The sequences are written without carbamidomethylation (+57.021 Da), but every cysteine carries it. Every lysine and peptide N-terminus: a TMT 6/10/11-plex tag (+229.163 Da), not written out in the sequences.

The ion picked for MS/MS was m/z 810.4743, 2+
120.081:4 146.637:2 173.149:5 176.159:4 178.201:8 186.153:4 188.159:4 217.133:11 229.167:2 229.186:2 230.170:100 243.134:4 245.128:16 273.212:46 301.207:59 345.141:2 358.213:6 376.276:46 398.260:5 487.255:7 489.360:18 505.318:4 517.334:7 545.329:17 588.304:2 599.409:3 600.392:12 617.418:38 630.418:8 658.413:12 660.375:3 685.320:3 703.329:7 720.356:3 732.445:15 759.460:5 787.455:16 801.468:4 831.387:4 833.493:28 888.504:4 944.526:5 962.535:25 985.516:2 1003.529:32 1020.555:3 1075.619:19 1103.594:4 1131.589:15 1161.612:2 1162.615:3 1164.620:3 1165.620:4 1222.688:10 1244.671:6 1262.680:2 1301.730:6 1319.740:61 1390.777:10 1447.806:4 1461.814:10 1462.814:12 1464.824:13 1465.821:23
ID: APFLETDQLK
Confidence in the match: 99%
Alternatives: none found
PTMs: only the fixed ones; Mass error: +0.3 ppm; Explained intensity: 84%; Bonds covered: 9 of 9; From protein: CD166 antigen (Alcam, Q61490); Protein positions: 143-152; Neutral mass: 1618.934 Da; Stretches of unproven order: none
Interpreted peaks: 120.081 (immonium F), 217.133 (internal PF-CO), 230.170 (cleaved tag), 243.134 (internal LE), 245.128 (internal PF), 273.212 (a_1), 301.207 (b_1), 345.141 (internal TDQ), 358.213 (internal PFL), 376.276 (y_1), 398.260 (b_2), 487.255 (internal PFLE), 489.360 (y_2), 517.334 (a_3), 545.329 (b_3), 588.304 (internal PFLET), 599.409 (y_3-H2O), 600.392 (y_3-NH3), 617.418 (y_3), 630.418 (a_4), 658.413 (b_4), 660.375 (y_9++), 703.329 (internal PFLETD), 732.445 (y_4), 759.460 (a_5), 787.455 (b_5), 801.468 (precursor-H2O++), 833.493 (y_5), 888.504 (b_6), 944.526 (y_6-H2O), 962.535 (y_6), 985.516 (b_7-H2O), 1003.529 (b_7), 1075.619 (y_7), 1103.594 (a_8), 1131.589 (b_8), 1222.688 (y_8), 1244.671 (b_9), 1301.730 (y_9-H2O), 1319.740 (y_9)

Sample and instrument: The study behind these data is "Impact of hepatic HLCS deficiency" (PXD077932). Sample species: Mus musculus. Recorded for this sample: run type: fraction series; material: liver; genotype: Hlcs floxed; time: 24 h fasted; tmt mix: eGFP-injected control and iCre-injected Hlcs liver knockout; fraction: 8. Cleavage enzyme: trypsin. Setup: Orbitrap Fusion Lumos, HCD.